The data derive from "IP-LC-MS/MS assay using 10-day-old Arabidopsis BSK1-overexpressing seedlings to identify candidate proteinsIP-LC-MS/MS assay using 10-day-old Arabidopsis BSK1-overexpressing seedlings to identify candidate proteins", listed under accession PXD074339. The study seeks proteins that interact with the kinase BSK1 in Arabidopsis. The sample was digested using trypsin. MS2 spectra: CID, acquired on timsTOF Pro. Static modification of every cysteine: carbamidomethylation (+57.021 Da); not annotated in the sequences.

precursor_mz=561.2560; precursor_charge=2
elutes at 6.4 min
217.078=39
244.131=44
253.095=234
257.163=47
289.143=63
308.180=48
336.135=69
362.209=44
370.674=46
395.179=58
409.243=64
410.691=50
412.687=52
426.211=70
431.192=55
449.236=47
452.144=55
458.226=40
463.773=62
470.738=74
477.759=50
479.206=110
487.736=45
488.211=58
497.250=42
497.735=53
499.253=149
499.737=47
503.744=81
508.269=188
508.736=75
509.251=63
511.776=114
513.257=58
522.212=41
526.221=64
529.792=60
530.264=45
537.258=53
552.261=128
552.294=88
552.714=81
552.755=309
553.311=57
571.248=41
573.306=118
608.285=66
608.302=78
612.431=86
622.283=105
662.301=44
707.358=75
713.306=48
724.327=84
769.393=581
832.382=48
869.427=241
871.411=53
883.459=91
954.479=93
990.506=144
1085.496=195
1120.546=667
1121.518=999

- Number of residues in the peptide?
  Its length is 9 residues.

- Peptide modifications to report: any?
  No.

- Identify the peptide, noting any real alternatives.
  DHTACKFDK
Estimated confidence: secure, 98%

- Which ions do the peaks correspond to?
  {"y2-H2O+": 244.131, "b2+": 253.095, "b3-H2O+": 336.135, "y7-H2O++": 426.211, "b8-H2O++": 479.206, "b8++": 488.211, "y8++": 503.744, "p-H2O++": 552.261, "p-NH3++": 552.755, "b6+": 713.306, "y7+": 869.427, "p+": 1121.518}

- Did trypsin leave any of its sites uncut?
  1 missed, following K6.